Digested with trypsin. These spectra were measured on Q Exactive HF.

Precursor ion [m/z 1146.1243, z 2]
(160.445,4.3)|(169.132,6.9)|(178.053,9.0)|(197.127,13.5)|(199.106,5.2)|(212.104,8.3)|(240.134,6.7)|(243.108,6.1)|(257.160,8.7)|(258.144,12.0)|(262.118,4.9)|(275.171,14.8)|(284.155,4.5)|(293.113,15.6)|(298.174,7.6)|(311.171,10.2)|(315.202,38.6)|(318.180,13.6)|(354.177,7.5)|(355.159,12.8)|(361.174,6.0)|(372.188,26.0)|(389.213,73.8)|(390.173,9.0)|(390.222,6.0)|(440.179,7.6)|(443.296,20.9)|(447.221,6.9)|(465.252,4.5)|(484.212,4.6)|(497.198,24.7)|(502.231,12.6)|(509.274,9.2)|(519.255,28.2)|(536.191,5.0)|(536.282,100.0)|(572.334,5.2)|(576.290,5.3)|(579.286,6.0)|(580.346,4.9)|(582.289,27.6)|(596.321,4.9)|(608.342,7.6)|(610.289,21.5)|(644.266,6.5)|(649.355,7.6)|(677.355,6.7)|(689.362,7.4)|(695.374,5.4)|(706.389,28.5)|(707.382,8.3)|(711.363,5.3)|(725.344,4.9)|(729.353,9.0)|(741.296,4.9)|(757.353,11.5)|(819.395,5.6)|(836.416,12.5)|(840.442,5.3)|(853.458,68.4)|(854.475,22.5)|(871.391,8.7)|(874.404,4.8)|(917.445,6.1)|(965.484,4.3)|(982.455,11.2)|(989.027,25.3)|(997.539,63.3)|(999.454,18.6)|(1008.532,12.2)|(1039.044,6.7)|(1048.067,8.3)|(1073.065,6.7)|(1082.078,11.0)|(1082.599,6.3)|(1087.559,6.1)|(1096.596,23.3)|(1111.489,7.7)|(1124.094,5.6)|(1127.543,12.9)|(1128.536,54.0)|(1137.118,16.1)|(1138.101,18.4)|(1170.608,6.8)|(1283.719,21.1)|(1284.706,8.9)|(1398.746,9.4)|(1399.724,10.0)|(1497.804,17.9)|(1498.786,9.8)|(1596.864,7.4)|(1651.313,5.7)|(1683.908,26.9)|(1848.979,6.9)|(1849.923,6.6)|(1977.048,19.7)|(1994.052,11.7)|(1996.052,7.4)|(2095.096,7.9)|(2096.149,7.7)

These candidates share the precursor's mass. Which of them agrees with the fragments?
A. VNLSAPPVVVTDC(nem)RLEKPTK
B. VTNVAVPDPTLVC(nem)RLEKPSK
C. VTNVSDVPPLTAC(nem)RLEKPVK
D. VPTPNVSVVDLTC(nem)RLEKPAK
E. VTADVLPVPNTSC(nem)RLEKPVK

Result: D, VPTPNVSVVDLTC(nem)RLEKPAK. Count of matched b and y ions: 2 for A, 5 for B, 4 for C, 24 for D and 3 for E.

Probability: 0.99
Matched peaks:
- a2, 169.132
- b2, 197.127
- b3, 298.174
- internal PNV, 311.171
- y3, 315.202
- y4, 443.296
- b5, 509.274
- y5, 572.334
- a6, 580.346
- b6, 608.342
- b7-H2O, 677.355
- b7, 695.374
- b17++, 989.027
- y17++, 997.539
- b10, 1008.532
- y18-H2O++, 1039.044
- y18++, 1048.067
- b19++, 1073.065
- y19++, 1096.596
- p-H2O++, 1137.118
- y9, 1170.608
- y10, 1283.719
- y11, 1398.746
- y12, 1497.804
- y13, 1596.864
- y14, 1683.908
- b16, 1848.979
- b17, 1977.048
- y17, 1994.052
- y18, 2095.096